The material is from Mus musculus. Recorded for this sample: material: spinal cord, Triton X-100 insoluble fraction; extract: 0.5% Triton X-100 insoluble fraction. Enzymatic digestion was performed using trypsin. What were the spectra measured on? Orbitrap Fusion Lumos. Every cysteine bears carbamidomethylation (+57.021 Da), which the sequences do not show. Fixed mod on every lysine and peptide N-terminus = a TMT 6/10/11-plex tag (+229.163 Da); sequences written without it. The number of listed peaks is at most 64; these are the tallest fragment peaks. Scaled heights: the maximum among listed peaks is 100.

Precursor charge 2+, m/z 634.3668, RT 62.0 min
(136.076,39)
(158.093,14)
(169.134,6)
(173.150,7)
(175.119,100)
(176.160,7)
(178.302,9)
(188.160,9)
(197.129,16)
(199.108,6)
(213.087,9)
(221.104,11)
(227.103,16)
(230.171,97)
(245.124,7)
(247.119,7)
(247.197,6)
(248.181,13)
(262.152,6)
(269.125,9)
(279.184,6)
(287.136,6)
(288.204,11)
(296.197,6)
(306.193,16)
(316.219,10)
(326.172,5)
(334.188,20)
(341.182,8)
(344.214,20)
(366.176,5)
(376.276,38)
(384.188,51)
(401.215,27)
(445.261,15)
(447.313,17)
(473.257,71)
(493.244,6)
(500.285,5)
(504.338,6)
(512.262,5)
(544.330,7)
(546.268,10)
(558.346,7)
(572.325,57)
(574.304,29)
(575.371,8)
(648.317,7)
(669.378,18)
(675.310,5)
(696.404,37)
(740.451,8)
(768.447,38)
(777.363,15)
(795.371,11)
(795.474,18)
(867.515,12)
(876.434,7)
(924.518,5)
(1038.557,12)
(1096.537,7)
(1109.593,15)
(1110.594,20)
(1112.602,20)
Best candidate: NEVPVVPER
Chance of being right: 99%
Formula: C53[13C]4H95N14[15N]O17
Calculated monoisotopic mass: 1266.7135 Da
Error: +4.4 ppm
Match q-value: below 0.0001
Protein: Alpha-2-macroglobulin-P (A2m, Q6GQT1)
Location: 885-893
Organism: Mus musculus
Annotated peaks:
  175.119 y1
  401.215 y3
  500.285 y4
  696.404 y6
  795.474 y7
  924.518 y8
  344.214 b1
  473.257 b2
  572.325 b3
  669.378 b4
  768.447 b5
  867.515 b6
  158.093 y1-NH3
  287.136 y2-NH3
  384.188 y3-NH3
  316.219 a1
  445.261 a2
  544.330 a3
  740.451 a5
  169.134 VP-CO internal
  197.129 VP internal
  199.108 PE-CO internal
  227.103 PE internal
  296.197 VPV internal
  326.172 EVP internal
  230.171 whole tag